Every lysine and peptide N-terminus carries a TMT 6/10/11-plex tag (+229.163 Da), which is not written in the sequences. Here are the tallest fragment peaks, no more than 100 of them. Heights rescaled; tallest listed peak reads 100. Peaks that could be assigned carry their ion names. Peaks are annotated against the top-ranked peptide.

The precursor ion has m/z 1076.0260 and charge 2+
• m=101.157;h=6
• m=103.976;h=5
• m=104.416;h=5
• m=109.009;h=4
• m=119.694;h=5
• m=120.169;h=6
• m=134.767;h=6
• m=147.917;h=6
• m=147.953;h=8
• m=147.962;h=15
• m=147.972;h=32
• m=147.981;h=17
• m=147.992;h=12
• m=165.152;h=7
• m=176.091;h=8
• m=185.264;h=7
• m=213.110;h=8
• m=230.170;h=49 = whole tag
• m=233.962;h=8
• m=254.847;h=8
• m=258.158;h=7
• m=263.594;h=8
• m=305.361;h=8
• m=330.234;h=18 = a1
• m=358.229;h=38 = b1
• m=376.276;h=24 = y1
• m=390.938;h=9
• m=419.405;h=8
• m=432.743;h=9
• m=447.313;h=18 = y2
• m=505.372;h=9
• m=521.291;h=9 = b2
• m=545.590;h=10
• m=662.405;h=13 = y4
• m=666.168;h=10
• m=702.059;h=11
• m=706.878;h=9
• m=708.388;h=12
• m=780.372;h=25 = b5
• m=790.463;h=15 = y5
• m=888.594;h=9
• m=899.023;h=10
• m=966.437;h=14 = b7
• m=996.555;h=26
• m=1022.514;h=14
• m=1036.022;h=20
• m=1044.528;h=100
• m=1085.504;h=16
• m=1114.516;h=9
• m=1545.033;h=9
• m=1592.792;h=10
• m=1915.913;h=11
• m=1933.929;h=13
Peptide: QYSGDEGFM(+15.99)TQNTAK
Reliability: confident, 99%
Elemental formula: C86[13C]8H145N21[15N]2O32S; Calculated monoisotopic mass: 2150.0356 Da; Error: +0.9 ppm; Matched intensity: 30%; Bonds covered: 8 of 14; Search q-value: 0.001; Protein match: Unconventional myosin-Vb (MYO5B, A0A8P0T007); Position in protein: 1587-1601; Measured neutral mass: 2150.037 Da

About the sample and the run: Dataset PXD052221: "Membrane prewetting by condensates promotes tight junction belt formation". The sample was taken from Canis lupus familiaris. Conditions of this sample: strain: MDCK-II. The protease used was trypsin. Which instrument? Orbitrap Fusion Lumos.